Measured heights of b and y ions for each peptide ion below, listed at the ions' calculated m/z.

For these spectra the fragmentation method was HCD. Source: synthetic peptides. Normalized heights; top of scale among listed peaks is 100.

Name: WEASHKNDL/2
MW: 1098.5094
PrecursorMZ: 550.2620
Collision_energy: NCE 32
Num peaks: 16
132.102 12 y1+
247.129 15 y2+
316.129 62 b2+
357.182 6 y6++
361.172 6 y3+
387.166 12 b3+
392.701 13 y7++
427.201 6 b7++
484.715 21 b8++
489.267 34 y4+
611.257 9 b5+
626.326 34 y5+
713.358 32 y6+
739.352 10 b6+
784.395 100 y7+
913.437 54 y8+

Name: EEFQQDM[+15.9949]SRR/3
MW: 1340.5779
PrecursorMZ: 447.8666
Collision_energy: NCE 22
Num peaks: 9
175.119 3 y1+
209.630 1 y3++
259.092 8 b2+
283.147 7 y4++
340.661 38 y5++
404.690 99 y6++
468.719 81 y7++
542.254 100 y8++
606.775 6 y9++

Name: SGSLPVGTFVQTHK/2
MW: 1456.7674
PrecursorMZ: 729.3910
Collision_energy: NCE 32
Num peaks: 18
145.061 6 b2+
147.113 9 y1+
232.093 46 b3+
284.172 8 y2+
345.177 5 b4+
385.219 6 y3+
442.230 2 b5+
459.246 4 y8++
508.780 4 y9++
513.278 9 y4+
557.306 64 y10++
612.346 6 y5+
613.848 6 y11++
759.415 8 y6+
860.462 7 y7+
917.484 49 y8+
1016.552 16 y9+
1113.605 100 y10+